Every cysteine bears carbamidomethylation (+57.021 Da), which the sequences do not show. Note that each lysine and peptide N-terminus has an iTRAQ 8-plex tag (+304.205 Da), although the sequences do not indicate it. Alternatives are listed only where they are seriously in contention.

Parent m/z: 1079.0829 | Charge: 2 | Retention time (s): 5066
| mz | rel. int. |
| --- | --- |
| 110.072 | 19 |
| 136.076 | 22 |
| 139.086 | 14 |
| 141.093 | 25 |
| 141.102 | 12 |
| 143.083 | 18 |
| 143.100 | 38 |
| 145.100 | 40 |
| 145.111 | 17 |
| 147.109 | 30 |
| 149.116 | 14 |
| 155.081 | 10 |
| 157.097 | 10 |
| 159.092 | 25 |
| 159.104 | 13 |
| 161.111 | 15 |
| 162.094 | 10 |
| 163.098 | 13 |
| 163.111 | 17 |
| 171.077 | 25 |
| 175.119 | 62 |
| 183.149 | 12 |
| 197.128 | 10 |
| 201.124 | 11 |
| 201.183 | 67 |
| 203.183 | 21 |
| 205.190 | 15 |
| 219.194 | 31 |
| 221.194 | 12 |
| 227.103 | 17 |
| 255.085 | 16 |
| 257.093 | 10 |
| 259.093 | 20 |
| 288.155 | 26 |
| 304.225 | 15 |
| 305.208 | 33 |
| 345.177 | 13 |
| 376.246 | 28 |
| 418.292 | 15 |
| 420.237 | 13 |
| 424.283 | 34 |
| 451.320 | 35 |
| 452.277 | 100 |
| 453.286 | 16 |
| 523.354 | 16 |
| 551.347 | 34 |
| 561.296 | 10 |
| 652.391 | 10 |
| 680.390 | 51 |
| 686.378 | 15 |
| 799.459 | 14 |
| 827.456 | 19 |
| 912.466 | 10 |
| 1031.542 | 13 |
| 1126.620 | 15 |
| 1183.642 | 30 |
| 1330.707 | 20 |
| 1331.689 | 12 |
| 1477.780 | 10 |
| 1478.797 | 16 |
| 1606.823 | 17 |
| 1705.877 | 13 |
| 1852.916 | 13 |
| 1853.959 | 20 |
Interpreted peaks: y1 (175.119); a1 (424.283); b1 (452.277); a2 (523.354); b2 (551.347); y5 (561.296); a3 (652.391); b3 (680.390); a4 (799.459); b4 (827.456); b6 (1031.542); y11 (1126.620); y12 (1183.642); y13 (1330.707); y14 (1477.780); y15 (1606.823); y16 (1705.877)
Putative IDs:
1. FVEFFGPGVAQLSIADR - firm
PTMs: only the fixed ones
Calculated monoisotopic mass: 2156.1573 Da
Intensity explained: 34%
Bonds covered: 8 of 16
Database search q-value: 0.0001
Protein's organism: Homo sapiens
Order not shown by the fragments: P7-L12, S13-D16

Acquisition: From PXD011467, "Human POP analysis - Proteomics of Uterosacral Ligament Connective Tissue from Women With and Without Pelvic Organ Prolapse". The sample was obtained from Homo sapiens. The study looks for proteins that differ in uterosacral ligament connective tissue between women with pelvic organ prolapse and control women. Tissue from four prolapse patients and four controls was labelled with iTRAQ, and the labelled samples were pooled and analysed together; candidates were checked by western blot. Sample conditions: material: uterosacral ligament connective tissue. The protein sample was treated with trypsin for digestion. The peptides were measured on Q Exactive.